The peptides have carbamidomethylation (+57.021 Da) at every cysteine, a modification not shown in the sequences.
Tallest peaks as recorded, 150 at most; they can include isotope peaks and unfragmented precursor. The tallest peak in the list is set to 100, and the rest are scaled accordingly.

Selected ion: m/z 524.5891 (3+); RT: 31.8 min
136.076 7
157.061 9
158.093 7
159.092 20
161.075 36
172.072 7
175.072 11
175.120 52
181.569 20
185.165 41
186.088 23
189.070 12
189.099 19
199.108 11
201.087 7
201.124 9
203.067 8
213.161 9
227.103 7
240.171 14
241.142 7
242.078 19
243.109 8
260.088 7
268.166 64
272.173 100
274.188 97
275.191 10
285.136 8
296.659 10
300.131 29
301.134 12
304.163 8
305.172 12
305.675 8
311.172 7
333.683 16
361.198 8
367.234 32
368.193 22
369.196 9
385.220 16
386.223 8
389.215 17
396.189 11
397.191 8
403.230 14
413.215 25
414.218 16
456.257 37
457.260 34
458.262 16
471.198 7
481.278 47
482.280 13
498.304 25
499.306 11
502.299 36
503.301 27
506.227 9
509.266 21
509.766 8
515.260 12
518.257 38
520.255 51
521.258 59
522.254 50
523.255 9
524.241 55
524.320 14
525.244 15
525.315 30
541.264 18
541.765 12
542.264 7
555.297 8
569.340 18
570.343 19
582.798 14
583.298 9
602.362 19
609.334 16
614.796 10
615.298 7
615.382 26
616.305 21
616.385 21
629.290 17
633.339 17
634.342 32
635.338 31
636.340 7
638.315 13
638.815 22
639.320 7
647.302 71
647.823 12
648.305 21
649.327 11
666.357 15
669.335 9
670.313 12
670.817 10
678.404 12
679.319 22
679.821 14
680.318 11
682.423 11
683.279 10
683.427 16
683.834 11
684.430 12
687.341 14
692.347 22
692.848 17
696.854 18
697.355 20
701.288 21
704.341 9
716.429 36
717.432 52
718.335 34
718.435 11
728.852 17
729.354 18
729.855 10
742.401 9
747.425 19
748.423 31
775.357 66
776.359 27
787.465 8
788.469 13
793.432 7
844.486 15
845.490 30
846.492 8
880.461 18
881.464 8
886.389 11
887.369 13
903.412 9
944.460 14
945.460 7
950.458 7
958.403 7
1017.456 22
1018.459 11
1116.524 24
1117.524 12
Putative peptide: GMPK(ac)VNQGAEEDVR
How sure: 99%
Modifications: acetylation on K4
Error: +2.9 ppm
Share of listed intensity explained: 28%
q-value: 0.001
Protein match: Phospho-2-dehydro-3-deoxyheptonate aldolase, tyrosine-inhibited (ARO4, P32449)
Position in protein: 11-24
Identified fragments:
y(1)-NH3 158.093
a(2) 161.075
y(1) 175.120
b(2) 189.070
y(2) 274.188
y(2) iso1 275.191
internal-NQG 300.131
internal-NQG iso1 301.134
internal-PK(ac)V 367.234
y(3) 389.215
internal-PK(ac)VN 481.278
internal-PK(ac)VN iso1 482.280
y(4) 518.257
b(5) 555.297
internal-PK(ac)VNQ 609.334
y(5)-H2O 629.290
y(5) 647.302
y(5) iso1 648.305
internal-PK(ac)VNQG 666.357
b(6) 669.335
y(12)-NH3^2 683.834
y(12)^2 692.347
y(12)^2 iso1 692.848
y(6) 718.335
y(7) 775.357
y(7) iso1 776.359
y(8)-NH3 886.389
y(8) 903.412
y(9) 1017.456
y(9) iso1 1018.459
y(10) 1116.524
y(10) iso1 1117.524

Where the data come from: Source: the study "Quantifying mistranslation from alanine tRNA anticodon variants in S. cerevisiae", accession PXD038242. Material from Saccharomyces cerevisiae was analysed. Proteolysis: trypsin. For these measurements the instrument was Orbitrap Eclipse and fragmentation was done by HCD.